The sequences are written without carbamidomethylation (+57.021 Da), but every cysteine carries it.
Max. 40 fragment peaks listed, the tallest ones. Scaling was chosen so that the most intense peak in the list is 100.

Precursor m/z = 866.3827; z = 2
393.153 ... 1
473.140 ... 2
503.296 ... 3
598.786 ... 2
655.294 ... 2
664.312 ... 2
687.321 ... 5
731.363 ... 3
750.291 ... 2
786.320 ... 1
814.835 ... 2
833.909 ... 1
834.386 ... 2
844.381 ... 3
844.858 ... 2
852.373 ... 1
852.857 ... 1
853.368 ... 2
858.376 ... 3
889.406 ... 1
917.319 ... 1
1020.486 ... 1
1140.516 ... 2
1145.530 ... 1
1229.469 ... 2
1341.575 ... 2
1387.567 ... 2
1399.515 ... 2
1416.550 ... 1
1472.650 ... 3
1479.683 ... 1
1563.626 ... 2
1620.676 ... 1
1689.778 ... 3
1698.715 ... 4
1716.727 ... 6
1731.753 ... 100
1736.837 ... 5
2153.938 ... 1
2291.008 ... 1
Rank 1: unidentified
Observed mass: 1730.751 Da

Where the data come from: The biological material was derived from Mus musculus. Sample conditions: material: sperm from caudal epididymis; time: 8 weeks old; multiplexed genotypes: Tmem232 knockout and wild type. enzyme=trypsin. The mass spectrometer was timsTOF Pro. Note that fragments of known charge are reported as if singly charged.